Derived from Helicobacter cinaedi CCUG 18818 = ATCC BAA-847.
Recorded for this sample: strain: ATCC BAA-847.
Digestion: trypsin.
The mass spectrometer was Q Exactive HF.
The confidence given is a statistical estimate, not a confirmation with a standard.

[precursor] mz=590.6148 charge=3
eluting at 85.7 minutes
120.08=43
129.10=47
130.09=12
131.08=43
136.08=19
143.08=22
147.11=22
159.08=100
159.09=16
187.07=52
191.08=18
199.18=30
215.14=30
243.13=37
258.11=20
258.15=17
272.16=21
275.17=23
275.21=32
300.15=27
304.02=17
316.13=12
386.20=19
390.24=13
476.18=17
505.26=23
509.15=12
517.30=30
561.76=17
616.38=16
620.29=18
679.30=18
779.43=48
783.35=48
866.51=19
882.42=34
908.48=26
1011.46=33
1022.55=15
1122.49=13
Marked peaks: 147.11 [y1] | 275.21 [y2] | 390.24 [y3] | 505.26 [y4] | 620.29 [y5] | 783.35 [y6] | 882.42 [y7] | 1011.46 [y8] | 679.30 [y11++] | 187.07 [b2] | 300.15 [b3] | 129.10 [y1-H2O] | 130.09 [y1-NH3] | 1122.49 [y9-NH3] | 159.08 [a2] | 272.16 [a3] | 258.11 [internal-QE] | 476.18 [internal-SMQE] | 509.15 [internal-YDDD] | 136.08 [immonium Y]
Peptide: DALISMQEVYDDDKK (prob. 0.99)
Mods: none
Theoretical neutral mass: 1768.8189 Da
Bonds covered: 11 of 14
Source protein: DUF3972 domain-containing protein (HCBAA847_0420, A0AAI8MHN8)
Location: 110-124
Protein's organism: Helicobacter cinaedi